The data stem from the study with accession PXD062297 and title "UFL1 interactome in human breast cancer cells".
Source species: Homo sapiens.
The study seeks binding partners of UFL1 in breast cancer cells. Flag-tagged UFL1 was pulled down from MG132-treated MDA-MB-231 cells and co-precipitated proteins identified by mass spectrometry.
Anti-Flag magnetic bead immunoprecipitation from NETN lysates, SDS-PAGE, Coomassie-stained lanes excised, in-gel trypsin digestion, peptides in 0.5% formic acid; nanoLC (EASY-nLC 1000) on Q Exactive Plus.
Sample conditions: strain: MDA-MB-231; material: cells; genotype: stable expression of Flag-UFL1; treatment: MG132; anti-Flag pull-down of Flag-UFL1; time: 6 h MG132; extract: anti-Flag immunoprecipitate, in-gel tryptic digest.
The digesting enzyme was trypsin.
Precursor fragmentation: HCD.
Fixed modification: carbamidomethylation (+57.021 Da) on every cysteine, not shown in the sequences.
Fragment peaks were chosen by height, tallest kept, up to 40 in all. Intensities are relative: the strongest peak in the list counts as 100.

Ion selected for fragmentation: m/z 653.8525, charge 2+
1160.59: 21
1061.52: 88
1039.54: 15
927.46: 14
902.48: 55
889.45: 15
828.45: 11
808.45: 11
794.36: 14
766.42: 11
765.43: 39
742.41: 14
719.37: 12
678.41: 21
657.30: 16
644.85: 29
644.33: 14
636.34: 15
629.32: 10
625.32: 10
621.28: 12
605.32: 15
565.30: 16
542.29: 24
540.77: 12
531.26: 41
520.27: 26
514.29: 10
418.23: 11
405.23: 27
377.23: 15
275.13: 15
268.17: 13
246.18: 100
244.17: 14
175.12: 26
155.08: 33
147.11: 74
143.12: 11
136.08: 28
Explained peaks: {"y1": 147.11, "y2": 246.18, "y4": 418.23, "y5": 565.30, "y7": 765.43, "y8": 902.48, "y9": 1039.54, "y9++": 520.27, "y11++": 605.32, "b2": 155.08, "b3": 268.17, "b4": 405.23, "b5": 542.29, "b6": 629.32, "b7": 742.41, "b8": 889.45, "b10": 1061.52, "b10++": 531.26, "b11": 1160.59, "a4": 377.23, "parent-H2O++": 644.85, "int HH": 275.13}
Peptide call: PGIHHSLFGDVK
Confidence: confident
Calculated mass: 1305.6830 Da
Share of listed intensity explained: 73%
Bonds covered: 10 of 11
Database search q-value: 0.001
Protein: Melanoma-associated antigen D2 (MAGED2, Q9UNF1)
Residues: 402-413
Protein's organism: Homo sapiens
Neutral mass: 1305.690 Da